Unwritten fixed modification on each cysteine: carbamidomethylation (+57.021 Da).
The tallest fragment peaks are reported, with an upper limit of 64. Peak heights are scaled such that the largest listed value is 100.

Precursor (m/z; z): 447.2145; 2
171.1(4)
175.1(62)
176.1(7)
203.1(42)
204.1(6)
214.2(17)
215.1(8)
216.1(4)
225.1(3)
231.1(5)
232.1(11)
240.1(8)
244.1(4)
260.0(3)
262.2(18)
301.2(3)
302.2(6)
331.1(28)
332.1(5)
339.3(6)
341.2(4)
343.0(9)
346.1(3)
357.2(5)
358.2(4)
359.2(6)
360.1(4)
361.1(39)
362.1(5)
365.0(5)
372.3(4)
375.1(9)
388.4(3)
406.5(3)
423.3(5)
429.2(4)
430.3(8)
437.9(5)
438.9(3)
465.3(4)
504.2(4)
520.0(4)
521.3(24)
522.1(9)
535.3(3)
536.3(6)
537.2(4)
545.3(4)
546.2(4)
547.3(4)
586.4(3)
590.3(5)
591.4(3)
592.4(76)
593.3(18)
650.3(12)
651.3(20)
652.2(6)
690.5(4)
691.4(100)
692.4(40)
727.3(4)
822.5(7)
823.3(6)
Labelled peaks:
y2: 262.2
y3: 361.1
y4: 521.3
y5: 592.4
y6: 691.4
y7: 822.5
b2: 203.1
b3: 302.2
y4-NH3: 504.2
a2: 175.1
y3 M+1: 362.1
y4 M+1: 522.1
y5 M+1: 593.3
y6 M+1: 692.4
Candidates, best first:
- AMVACVDK | 99%
Modified residues: only the fixed ones
Elemental formula: C36H64N10O12S2
Theoretical neutral mass: 892.4147 Da
Error: -0.2 ppm
Matched intensity: 60%
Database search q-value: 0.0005

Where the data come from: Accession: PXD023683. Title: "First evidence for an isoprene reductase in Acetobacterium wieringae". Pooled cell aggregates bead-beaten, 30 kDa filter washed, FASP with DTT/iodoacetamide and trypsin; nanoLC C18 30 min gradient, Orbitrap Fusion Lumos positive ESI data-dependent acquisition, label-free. Recorded for this sample: organism: enrichment culture (Acetobacterium wieringae and Comamonas sp.); material: cells; medium: H2/bicarbonate minimal medium; treatment: isoprene; time: 10 days. Enzyme used for proteolysis: trypsin. Measured on Orbitrap Fusion Lumos (HCD). Low-resolution MS/MS; allow 0.5 m/z on fragment masses.